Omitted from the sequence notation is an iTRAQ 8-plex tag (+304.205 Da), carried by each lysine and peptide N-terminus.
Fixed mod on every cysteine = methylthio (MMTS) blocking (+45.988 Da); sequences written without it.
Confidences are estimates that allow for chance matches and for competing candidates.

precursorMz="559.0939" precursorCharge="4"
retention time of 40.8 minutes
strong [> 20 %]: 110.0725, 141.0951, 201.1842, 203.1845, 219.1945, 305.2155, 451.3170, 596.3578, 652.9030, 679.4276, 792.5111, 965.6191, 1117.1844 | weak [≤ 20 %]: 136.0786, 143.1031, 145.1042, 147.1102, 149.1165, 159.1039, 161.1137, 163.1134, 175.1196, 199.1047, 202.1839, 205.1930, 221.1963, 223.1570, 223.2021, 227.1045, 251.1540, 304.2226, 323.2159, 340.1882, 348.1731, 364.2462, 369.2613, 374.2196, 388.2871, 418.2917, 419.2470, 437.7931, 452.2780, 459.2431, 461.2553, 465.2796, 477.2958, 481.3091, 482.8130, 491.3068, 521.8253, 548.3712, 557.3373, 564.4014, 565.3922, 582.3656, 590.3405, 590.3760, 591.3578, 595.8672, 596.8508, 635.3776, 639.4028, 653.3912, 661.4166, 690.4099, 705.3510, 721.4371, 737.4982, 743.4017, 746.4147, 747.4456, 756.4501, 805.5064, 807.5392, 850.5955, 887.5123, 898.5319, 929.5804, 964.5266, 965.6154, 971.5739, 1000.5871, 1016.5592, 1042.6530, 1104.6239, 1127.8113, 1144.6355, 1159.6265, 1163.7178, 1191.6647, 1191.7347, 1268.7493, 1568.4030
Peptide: KLDPELHLDIK
Match probability: 99%
Next best: none
Mass error: -6.5 ppm; Explained intensity: 44%; Source protein: Interleukin enhancer-binding factor 2 (ILF2, Q12905); Residues: 186-196; Observed mass: 2232.346 Da; Residues the ladder does not order: P4-E5
Explained peaks: 965.6191 [b3]; 451.3170 [y1]; 110.0725 [imm(H)]; 679.4276 [y3]; 596.3578 [b5^2]; 1117.1844 [parent^2]; 652.9030 [b6^2]; 792.5111 [y4]; 369.2613 [b1^2]; 564.4014 [y2]; 661.4166 [y3-H2O]; 850.5955 [b2]; 705.3510 [int. PELHLD]; 340.1882 [int. PEL]; 1268.7493 [y8]; 557.3373 [b9^3]; 721.4371 [b7^2]; 521.8253 [y6^2]; 737.4982 [b1]; 929.5804 [y5]; 1163.7178 [a5]; 1042.6530 [y6]; 1191.7347 [b5]

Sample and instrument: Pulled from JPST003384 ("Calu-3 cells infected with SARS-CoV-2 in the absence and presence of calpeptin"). Taxon: Homo sapiens. Conditions of this sample: strain: Calu-3; material: cells. Digestion was done with trypsin. For these measurements the instrument was TripleTOF 5600.